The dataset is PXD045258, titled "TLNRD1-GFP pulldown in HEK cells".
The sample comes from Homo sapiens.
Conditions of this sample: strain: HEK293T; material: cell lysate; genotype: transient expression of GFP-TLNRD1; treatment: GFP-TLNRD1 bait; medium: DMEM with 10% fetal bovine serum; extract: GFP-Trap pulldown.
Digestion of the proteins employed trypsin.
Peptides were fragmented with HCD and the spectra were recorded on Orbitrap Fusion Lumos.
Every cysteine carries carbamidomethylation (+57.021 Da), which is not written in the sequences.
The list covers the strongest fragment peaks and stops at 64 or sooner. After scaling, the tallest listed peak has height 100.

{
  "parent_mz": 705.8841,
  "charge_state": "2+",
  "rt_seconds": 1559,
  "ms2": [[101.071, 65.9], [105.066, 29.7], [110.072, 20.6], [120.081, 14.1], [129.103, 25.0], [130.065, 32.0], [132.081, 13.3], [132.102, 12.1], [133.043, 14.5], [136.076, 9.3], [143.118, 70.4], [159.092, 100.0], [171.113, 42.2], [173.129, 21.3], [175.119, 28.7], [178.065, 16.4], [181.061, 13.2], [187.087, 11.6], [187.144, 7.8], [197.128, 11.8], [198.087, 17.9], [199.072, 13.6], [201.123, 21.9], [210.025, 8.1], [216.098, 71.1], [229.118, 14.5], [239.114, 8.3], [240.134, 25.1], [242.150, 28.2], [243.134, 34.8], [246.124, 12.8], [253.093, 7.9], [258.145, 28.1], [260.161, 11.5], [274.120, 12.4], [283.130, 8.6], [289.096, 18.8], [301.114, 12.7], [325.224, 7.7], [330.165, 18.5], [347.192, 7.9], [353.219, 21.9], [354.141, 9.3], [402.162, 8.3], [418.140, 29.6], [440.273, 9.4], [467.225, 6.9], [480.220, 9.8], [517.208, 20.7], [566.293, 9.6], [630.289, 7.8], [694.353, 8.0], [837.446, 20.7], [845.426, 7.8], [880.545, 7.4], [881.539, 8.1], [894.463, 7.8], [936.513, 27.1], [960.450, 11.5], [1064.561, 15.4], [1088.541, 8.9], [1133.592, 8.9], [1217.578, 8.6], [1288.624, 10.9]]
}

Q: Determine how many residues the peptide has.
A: A total of 13 residues.

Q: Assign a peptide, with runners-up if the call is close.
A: GLSILTHDVQSQL
Conf.: high, 99%

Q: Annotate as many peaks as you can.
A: immonium Q (101.071); immonium H (110.072); y1 (132.102); a2 (143.118); b2 (171.113); b3-H2O (240.134); y2-H2O (242.150); y2-NH3 (243.134); b3 (258.145); y2 (260.161); y3-NH3 (330.165); y3 (347.192); b4-H2O (353.219); int. THD (354.141); int. LTHD (467.225); int. HDVQ (480.220); b8 (837.446); b9 (936.513); b11-H2O (1133.592)